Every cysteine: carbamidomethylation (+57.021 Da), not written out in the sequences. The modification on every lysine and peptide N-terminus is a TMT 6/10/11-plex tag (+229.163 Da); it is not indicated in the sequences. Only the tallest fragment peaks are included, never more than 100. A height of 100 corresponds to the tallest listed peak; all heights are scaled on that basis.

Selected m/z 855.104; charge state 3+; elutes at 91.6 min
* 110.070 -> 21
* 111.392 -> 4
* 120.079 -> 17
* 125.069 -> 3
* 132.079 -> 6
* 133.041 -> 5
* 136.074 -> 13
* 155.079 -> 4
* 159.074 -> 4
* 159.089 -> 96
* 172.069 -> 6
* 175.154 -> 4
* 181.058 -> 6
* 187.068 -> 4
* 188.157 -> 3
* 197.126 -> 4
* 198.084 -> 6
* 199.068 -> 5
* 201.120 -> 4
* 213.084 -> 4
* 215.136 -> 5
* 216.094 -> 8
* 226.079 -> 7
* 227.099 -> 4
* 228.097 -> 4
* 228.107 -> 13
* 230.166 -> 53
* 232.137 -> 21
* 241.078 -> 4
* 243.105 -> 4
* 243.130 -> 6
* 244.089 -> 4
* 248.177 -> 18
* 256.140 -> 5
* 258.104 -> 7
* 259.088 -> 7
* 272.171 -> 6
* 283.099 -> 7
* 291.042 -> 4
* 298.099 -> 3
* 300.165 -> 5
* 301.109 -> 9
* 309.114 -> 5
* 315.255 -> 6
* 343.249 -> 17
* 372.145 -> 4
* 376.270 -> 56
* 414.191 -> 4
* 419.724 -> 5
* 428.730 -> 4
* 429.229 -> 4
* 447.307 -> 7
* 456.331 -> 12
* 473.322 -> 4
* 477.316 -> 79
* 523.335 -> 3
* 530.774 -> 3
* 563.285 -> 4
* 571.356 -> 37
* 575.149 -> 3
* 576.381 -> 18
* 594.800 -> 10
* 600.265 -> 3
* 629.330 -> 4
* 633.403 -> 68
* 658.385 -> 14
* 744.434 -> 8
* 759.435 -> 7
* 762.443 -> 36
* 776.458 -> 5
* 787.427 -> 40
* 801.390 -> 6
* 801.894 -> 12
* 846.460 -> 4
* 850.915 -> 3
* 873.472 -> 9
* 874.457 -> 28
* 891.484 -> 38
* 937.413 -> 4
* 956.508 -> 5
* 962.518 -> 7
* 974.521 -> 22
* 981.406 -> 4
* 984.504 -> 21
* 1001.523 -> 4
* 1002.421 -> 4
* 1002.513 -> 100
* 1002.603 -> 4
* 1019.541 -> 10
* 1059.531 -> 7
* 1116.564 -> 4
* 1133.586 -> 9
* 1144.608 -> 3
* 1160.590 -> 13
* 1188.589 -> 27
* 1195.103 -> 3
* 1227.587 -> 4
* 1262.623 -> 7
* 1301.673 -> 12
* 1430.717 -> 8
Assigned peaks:
m/z 376.270: y(1) +K
m/z 477.316: y(2) +T
m/z 576.381: y(3) +V
m/z 633.403: y(4) +G
m/z 762.443: y(5) +E
m/z 891.484: y(6) +E
m/z 962.518: y(7) +A
m/z 1019.541: y(8) +G
m/z 1133.586: y(9) +N
m/z 1262.623: y(10) +E
m/z 343.249: b(1) +L
m/z 456.331: b(2) +L
m/z 571.356: b(3) +D
m/z 658.385: b(4) +S
m/z 787.427: b(5) +E
m/z 874.457: b(6) +S
m/z 1002.513: b(7) +Q
m/z 1188.589: b(8) +W
m/z 1301.673: b(9) +L
m/z 1430.717: b(10) +E
m/z 744.434: y(5)-H2O
m/z 873.472: y(6)-H2O
m/z 1001.523: y(8)-H2O
m/z 1116.564: y(9)-NH3
m/z 984.504: b(7)-H2O
m/z 315.255: a(1)
m/z 759.435: a(5)
m/z 846.460: a(6)
m/z 974.521: a(7)
m/z 1160.590: a(8)
m/z 159.074: internal EG-CO
m/z 172.069: internal NG
m/z 187.068: internal EG
m/z 198.084: internal SQ-H2O
m/z 201.120: internal VT
m/z 215.136: internal LE-CO
m/z 216.094: internal SQ
m/z 226.079: internal EN-H2O
m/z 241.078: internal EE-H2O
m/z 243.105: internal NGA
m/z 243.130: internal LE
m/z 244.089: internal EN
m/z 258.104: internal GAE
m/z 259.088: internal EE
m/z 272.171: internal WL-CO
m/z 283.099: internal ENG-H2O
m/z 300.165: internal WL
m/z 301.109: internal ENG
m/z 372.145: internal ENGA
m/z 414.191: internal LENG
m/z 159.089: imm W
m/z 230.166: whole tag
Assignment: LLDSESQWLENGAEEGVTK
Confidence: 99%
Other candidates: none found
Molecular formula: C106[13C]8H181N25[15N]2O39; Calculated monoisotopic mass: 2562.3219 Da; Explained intensity: 77%; Cleavages seen: 18 of 18; Protein match: Palmitoyltransferase ZDHHC20 (Zdhhc20, Q5Y5T1); Measured neutral mass: 2562.290 Da; Order taken from the database: none

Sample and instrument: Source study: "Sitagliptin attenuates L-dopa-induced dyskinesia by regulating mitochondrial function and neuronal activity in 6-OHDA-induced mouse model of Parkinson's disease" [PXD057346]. Sample species: Mus musculus. The digesting enzyme was trypsin. Instrument: Orbitrap Exploris 240; fragmentation: HCD.